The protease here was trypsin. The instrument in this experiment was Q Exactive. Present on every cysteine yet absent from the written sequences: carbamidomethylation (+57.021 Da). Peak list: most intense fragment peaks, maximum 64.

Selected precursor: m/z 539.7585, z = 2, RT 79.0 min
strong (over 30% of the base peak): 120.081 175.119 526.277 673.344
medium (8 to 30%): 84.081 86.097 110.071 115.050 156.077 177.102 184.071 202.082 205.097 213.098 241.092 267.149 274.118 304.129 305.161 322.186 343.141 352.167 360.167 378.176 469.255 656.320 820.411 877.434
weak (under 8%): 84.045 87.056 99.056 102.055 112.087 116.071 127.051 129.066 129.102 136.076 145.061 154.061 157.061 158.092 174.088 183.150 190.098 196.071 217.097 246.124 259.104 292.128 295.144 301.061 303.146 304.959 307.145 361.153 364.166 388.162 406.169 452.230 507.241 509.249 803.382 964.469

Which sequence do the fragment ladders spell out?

The precursor ion (m/z 539.7585, charge 2+) has a neutral mass of 1077.502 Da.

y series read C-terminus first; origin at water plus a proton (19.018):
y1 175.119: +156.101 = R
y2 322.186: +147.067 = F
y3 469.255: +147.069 = F
y4 526.277: +57.022 = G
y5 673.344: +147.067 = F
y6 820.411: +147.067 = F
y7 877.434: +57.023 = G
y8 964.469: +87.035 = S
Step from the final y ion to the whole peptide (MH+): 114.04 = maybe N, or G + G

We read the b series from the N-terminus, starting from a proton (1.007):
b(n) 115.050: +114.043 = maybe N, or G + G
b(n) 202.082: +87.032 = S
b(n) 259.104: +57.022 = G
b(n) 406.169: +147.065 = F

Combined: [114.043]SGFFGFFR. These steps give only the mass of each gap.

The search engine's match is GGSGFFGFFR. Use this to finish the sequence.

114.043 Da is GG, whose residues add up to 114.043.
Whole peptide: calculated 1077.503 Da, measured 1077.502.

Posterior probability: 99%
Identified fragments: [(87.06, "a2"), (112.09, "immonium R-NH3"), (115.05, "b2"), (120.08, "immonium F"), (127.05, "int GS-H2O"), (145.06, "int GS"), (158.09, "y1-NH3"), (174.09, "a3"), (175.12, "y1"), (177.10, "int GF-CO"), (184.07, "b3-H2O"), (202.08, "b3"), (205.10, "int GF"), (241.09, "b4-H2O"), (259.10, "b4"), (267.15, "int FF-CO"), (274.12, "int SGF-H2O"), (292.13, "int SGF"), (295.14, "int FF"), (305.16, "y2-NH3"), (322.19, "y2"), (352.17, "int GFF"), (378.18, "a5"), (388.16, "b5-H2O"), (406.17, "b5"), (452.23, "y3-NH3"), (469.26, "y3"), (509.25, "y4-NH3"), (526.28, "y4"), (656.32, "y5-NH3"), (673.34, "y5"), (803.38, "y6-NH3"), (820.41, "y6"), (877.43, "y7"), (964.47, "y8")]